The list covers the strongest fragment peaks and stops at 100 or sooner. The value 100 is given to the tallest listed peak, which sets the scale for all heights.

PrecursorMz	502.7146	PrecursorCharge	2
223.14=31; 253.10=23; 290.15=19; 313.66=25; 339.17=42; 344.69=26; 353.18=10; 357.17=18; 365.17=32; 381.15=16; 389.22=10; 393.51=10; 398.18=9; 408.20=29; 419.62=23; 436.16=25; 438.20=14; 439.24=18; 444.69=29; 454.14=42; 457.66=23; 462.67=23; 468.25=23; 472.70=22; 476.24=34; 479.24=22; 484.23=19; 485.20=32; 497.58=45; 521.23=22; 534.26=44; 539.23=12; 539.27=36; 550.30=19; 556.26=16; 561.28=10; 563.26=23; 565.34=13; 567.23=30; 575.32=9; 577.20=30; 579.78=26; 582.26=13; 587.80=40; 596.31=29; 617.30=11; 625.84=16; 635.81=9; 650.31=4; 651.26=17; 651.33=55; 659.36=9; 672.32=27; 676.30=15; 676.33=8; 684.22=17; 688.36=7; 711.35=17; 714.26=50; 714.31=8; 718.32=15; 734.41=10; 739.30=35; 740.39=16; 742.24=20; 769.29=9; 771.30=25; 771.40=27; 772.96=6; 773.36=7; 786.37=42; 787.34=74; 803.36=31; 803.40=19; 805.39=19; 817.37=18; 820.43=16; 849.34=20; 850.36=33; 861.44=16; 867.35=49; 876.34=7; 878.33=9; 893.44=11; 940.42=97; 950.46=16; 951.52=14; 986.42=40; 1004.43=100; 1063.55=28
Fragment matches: {"438.20": "y4+", "739.30": "y6+", "867.35": "y7+", "381.15": "b3+", "567.23": "b4+", "714.26": "b5+", "803.36": "y7-CH4SO+", "849.34": "y7-H2O+", "539.23": "a4+"}
Peptide: HQDWM[Oxidation]SGK (50%)
Neutral mass: 1003.415 Da

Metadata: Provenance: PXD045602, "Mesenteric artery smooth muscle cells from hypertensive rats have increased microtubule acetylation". Sample from Rattus norvegicus. Sample conditions: material: mesenteric artery; extract: anti-acetylated tubulin immunoprecipitation, trypsin and Glu-C digest. Proteolysis was carried out with trypsin. The experiment used timsTOF Pro as its mass spectrometer. These are deconvoluted peaks, so an ion of higher charge, the precursor included, can appear at its 1+ m/z.